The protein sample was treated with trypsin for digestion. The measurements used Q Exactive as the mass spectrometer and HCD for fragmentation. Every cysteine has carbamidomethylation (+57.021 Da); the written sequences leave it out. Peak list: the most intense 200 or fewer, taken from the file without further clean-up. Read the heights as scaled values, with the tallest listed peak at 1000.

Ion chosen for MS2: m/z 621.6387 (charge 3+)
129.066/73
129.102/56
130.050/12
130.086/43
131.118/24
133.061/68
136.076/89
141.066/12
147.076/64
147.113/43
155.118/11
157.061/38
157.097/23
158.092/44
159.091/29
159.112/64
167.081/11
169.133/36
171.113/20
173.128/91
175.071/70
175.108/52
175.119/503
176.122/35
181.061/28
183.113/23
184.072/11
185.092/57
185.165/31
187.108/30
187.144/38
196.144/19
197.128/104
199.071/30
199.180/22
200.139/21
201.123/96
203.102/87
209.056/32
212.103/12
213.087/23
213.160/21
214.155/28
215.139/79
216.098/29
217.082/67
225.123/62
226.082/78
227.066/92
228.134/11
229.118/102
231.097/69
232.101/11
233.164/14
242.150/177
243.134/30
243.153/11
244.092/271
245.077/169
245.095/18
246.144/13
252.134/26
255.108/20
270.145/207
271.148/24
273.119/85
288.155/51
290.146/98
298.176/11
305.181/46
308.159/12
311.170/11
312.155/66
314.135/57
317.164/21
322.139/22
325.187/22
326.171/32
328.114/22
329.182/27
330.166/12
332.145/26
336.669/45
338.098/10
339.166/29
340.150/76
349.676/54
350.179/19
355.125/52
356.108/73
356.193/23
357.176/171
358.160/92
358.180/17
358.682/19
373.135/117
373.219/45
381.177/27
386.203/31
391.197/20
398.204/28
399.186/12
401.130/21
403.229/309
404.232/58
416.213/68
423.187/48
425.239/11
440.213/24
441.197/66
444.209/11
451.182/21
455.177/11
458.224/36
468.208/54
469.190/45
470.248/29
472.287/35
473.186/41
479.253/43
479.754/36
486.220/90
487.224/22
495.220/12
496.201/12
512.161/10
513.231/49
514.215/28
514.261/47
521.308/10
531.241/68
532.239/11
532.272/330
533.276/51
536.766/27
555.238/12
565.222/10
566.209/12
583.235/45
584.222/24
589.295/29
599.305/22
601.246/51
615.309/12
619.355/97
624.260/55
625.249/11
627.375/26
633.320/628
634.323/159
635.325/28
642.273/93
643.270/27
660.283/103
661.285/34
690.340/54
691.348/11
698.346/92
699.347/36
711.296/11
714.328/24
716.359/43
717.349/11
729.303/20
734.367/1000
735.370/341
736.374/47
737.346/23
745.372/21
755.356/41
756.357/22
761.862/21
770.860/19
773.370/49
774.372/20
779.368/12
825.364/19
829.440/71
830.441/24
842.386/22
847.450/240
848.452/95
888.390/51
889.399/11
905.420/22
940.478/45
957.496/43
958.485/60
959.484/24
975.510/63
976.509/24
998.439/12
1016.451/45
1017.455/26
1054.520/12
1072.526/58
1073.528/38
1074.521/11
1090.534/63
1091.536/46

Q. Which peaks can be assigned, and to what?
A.
ion	m/z
y1+	175.119
y2+	290.146
y3+	403.229
y4+	532.272
y5+	633.320
y5++	317.164
y6+	734.367
y7+	847.450
y8+	975.510
y9+	1090.534
b2+	175.071
b3+	288.155
b4+	416.213
b5+	531.241
b6+	660.283
b7+	773.370
b8+	888.390
b9+	1016.451
y1-NH3+	158.092
y2-NH3+	273.119
y3-NH3+	386.203
y4-H2O+	514.261
y5-H2O+	615.309
y5-H2O++	308.159
y6-H2O+	716.359
y6-H2O++	358.682
y7-H2O+	829.440
y8-H2O+	957.496
y8-NH3+	958.485
y8-H2O++	479.253
y9-H2O+	1072.526
y9-H2O++	536.766
y13-H2O++	779.368
b2-H2O+	157.061
b3-H2O+	270.145
b4-H2O+	398.204
b4-NH3+	399.186
b5-H2O+	513.231
b5-NH3+	514.215
b6-H2O+	642.273
b7-H2O+	755.356
b9-H2O+	998.439
a2+	147.076
a7+	745.372
internal-SI-CO	173.128
internal-TT-CO	175.108
internal-SI-H2O	183.113
internal-TT-H2O	185.092
internal-LT-CO	187.144
internal-LT-H2O	197.128
internal-SI	201.123
internal-TT	203.102
internal-TE-H2O	213.087
internal-IQ-CO	214.155
internal-LT	215.139
internal-QD-CO	216.098
internal-DE-CO	217.082
internal-EI-H2O	225.123
internal-DE-H2O	227.066
internal-IN[+0.9840]	229.118
internal-TE	231.097
internal-IQ	242.150
internal-EI	243.134
internal-QD	244.092
internal-DE	245.077
internal-SIQ-H2O	311.170
internal-TTE-H2O	314.135
internal-SIQ	329.182
internal-TTE	332.145
internal-DEI-H2O	340.150
internal-QDE-H2O	355.125
internal-IQD	357.176
internal-DEI	358.160
internal-QDE	373.135
internal-SIQD	444.209
internal-N[+0.9840]QLT	458.224
internal-DEIN[+0.9840]	473.186
internal-IQDE	486.220
y1+ iso1	176.122
internal-TE iso1	232.101
internal-IQ iso1	243.153
internal-QD iso1	245.095
b3-H2O+ iso1	271.148
internal-IQD iso1	358.180
y3+ iso1	404.232
y8-H2O++ iso1	479.754
internal-IQDE iso1	487.224
y4+ iso1	533.276
y5+ iso1	634.323
y5+ iso2	635.325
b6+ iso1	661.285
y6+ iso1	735.370
y6+ iso2	736.374
b7-H2O+ iso1	756.357
b7+ iso1	774.372
y7-H2O+ iso1	830.441
y7+ iso1	848.452
b8+ iso1	889.399
y8-NH3+ iso1	959.484
y8+ iso1	976.509
b9+ iso1	1017.455
y9-H2O+ iso1	1073.528
y9+ iso1	1091.536

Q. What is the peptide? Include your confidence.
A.
1. SSIQDEIN[+0.9840]QLTTEIDR, probability 0.99

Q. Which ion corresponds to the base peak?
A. The signal at m/z 734.367 corresponds to y6+, namely the last 6 residues (TTEIDR), charge 1+.

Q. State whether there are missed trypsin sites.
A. No site was missed.

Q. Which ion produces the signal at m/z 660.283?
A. The peak at m/z 660.283 is b6+: the first 6 residues (SSIQDE), charge 1+.

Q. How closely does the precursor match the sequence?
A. Theoretical m/z 621.6374; mass error +2.0 ppm.